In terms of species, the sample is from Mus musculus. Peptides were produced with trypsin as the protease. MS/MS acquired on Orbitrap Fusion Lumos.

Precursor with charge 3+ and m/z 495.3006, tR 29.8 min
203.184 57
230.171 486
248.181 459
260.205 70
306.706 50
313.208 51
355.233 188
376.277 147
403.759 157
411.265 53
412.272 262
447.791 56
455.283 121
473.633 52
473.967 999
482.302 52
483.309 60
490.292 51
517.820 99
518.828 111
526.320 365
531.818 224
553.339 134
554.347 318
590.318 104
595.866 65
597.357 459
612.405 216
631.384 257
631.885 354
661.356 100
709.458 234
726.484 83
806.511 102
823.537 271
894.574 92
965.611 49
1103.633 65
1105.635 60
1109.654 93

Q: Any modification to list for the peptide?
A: Yes, as follows: a TMT 6/10/11-plex tag on the N-terminus, oxidation on M1 and a TMT 6/10/11-plex tag on K10.

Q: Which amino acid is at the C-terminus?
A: K = lysine.

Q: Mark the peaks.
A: y1 at 376.277; y4 at 726.484; y5 at 823.537; y5(2+) at 412.272; y6 at 894.574; y6(2+) at 447.791; y7 at 965.611; y7(2+) at 483.309; y8(2+) at 518.828; y9(2+) at 554.347; b4 at 590.318; b5 at 661.356; y3-NH3 at 612.405; y3-NH3(2+) at 306.706; y4-NH3 at 709.458; y4-NH3(2+) at 355.233; y5-NH3 at 806.511; y5-NH3(2+) at 403.759; b3-CH4SO at 455.283; b4-CH4SO at 526.320; b5-CH4SO at 597.357; p-CH4SO(3+) at 473.967; tag ion at 230.171

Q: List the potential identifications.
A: [TMT6plex]-M[Oxidation]AAAAPPPRK[TMT6plex]
Confidence: 0.99

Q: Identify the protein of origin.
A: Periaxin (Prx, O55103), residues 207 to 216.